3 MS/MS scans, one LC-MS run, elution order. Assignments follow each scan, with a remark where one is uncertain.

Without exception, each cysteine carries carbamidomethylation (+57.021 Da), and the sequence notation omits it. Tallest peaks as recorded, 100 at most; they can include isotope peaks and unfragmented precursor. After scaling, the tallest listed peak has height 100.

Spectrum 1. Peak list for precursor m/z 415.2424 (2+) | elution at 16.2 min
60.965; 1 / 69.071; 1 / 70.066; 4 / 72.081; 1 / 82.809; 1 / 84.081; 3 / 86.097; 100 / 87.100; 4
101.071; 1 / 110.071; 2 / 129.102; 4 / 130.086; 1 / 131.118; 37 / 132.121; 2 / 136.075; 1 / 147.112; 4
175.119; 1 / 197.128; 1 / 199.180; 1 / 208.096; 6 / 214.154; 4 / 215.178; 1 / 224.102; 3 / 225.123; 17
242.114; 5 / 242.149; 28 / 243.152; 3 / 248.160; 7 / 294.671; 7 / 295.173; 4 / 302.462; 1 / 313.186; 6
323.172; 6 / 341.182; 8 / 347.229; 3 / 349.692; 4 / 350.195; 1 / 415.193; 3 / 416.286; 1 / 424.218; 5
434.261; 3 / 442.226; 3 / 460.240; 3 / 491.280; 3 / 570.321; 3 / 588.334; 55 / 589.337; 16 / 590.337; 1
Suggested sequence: IQPGSVTK
Assignment confidence: almost certain
Elemental formula: C36H64N10O12 | Theoretical neutral mass: 828.4705 Da | Cleavages seen: 6 of 7 | Observed mass: 828.470 Da
Fragment annotation:
- y(1), 147.11
- y(2), 248.16
- y(3), 347.23
- y(4), 434.26
- y(5), 491.28
- y(6), 588.33
- y(6)++, 294.67
- b(2), 242.15
- y(1)-H2O, 129.10
- y(1)-NH3, 130.09
- y(6)-H2O, 570.32
- y(7)-H2O++, 349.69
- b(2)-NH3, 225.12
- a(2), 214.15
- int PGS-H2O, 224.10
- int PGS, 242.11
- int PGSV, 341.18
- int PGSVT, 442.23
- immonium P, 70.07
- immonium V, 72.08
- immonium K-NH3, 84.08
- immonium L/I, 86.10
- immonium Q, 101.07
- immonium L/I iso1, 87.10
- b(2) iso1, 243.15
- y(6)++ iso1, 295.17
- y(7)-H2O++ iso1, 350.20
- y(6) iso1, 589.34
- y(6) iso2, 590.34

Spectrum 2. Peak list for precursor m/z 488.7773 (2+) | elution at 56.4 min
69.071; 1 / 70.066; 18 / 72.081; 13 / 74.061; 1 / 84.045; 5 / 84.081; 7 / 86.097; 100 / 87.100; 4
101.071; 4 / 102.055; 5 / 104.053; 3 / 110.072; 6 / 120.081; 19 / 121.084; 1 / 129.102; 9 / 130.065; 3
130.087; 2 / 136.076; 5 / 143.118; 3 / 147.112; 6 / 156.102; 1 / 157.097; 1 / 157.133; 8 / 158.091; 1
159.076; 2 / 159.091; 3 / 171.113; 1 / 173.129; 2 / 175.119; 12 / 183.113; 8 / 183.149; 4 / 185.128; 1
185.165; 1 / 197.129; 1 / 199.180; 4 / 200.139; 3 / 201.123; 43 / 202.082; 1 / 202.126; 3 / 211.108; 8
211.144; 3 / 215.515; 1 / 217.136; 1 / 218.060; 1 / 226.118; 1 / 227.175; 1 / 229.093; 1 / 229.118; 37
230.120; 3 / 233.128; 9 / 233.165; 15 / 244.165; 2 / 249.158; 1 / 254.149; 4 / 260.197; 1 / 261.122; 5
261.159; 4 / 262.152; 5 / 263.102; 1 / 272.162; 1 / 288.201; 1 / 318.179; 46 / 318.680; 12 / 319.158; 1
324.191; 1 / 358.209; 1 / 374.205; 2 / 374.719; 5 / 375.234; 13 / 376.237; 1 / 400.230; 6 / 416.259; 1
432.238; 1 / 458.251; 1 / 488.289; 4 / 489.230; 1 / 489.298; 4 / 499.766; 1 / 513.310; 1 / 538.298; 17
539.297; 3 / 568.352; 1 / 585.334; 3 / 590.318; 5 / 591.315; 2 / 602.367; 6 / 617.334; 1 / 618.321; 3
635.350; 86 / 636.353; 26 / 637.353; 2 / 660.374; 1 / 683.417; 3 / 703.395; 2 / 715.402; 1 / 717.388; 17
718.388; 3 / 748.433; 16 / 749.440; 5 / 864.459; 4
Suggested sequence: EVLPYLSR
Assignment confidence: almost certain
Elemental formula: C45H73N11O13 | Theoretical neutral mass: 975.5389 Da | Cleavages seen: 6 of 7 | Observed mass: 975.540 Da
Fragment annotation:
- y(1), 175.12
- y(2), 262.15
- y(3), 375.23
- y(4), 538.30
- y(5), 635.35
- y(5)++, 318.18
- y(6), 748.43
- y(6)++, 374.72
- b(2), 229.12
- b(6), 715.40
- y(1)-NH3, 158.09
- y(3)-NH3, 358.21
- y(5)-H2O, 617.33
- y(5)-NH3, 618.32
- b(2)-H2O, 211.11
- b(3)-H2O, 324.19
- a(1), 102.06
- a(2), 201.12
- int LP-CO, 183.15
- int LP, 211.14
- int PY-CO, 233.13
- int PY, 261.12
- int LPY, 374.21
- immonium P, 70.07
- immonium V, 72.08
- immonium E-H2O, 84.05
- immonium L/I, 86.10
- immonium Y, 136.08
- immonium L/I iso1, 87.10
- a(2) iso1, 202.13
- b(2) iso1, 230.12
- y(5)++ iso1, 318.68
- y(3) iso1, 376.24
- y(4) iso1, 539.30
- y(5) iso1, 636.35
- y(5) iso2, 637.35
- y(6) iso1, 749.44

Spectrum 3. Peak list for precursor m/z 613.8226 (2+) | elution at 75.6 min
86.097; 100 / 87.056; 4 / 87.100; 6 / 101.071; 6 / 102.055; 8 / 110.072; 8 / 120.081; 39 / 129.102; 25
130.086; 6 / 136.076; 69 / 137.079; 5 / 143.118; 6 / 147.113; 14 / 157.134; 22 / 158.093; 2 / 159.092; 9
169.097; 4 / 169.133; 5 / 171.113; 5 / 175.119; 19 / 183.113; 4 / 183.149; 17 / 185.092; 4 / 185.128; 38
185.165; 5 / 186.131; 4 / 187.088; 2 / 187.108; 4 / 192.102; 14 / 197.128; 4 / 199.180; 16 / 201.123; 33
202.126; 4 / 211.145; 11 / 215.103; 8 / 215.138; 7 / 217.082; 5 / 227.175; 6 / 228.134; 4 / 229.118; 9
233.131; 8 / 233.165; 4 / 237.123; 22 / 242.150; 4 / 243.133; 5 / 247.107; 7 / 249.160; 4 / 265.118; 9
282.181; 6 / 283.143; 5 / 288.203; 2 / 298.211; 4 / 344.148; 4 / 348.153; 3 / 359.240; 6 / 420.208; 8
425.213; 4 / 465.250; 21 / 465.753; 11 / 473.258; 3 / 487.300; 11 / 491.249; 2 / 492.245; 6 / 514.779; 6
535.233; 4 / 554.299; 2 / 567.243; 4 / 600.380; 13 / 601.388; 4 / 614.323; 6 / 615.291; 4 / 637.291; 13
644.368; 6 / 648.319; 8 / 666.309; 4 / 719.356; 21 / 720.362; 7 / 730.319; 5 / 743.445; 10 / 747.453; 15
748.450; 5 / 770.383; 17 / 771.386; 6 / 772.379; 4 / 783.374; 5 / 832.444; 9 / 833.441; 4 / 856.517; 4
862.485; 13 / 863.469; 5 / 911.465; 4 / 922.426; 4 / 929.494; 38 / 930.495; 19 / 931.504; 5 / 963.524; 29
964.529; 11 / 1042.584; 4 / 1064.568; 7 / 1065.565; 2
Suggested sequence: VDELFEIYAK
Assignment confidence: more likely than not
Observed mass: 1225.631 Da
Fragment annotation:
- y(1), 147.11
- b(2), 215.10
- b(3), 344.15
- y(1)-H2O, 129.10
- y(1)-NH3, 130.09
- y(2)-NH3, 201.12
- a(2), 187.11
- immonium L/I, 86.10
- immonium E, 102.06
- immonium F, 120.08
- immonium Y, 136.08
- immonium L/I iso1, 87.10
- immonium Y iso1, 137.08
- y(2)-NH3 iso1, 202.13
Probably mixed in: ALLPLALDGTDK, charge 2, m/z 613.85; its peaks: b(2) 185.13, b(3) 298.21, y(4) 420.21, y(5) 535.23, y(6) 648.32, y(7) 719.36, y(8) 832.44, y(9) 929.49

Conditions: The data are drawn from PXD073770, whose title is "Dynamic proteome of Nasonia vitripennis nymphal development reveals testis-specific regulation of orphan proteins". The sample derives from Nasonia vitripennis. Proteins were cut into peptides with trypsin. MS instrument: Q Exactive HF.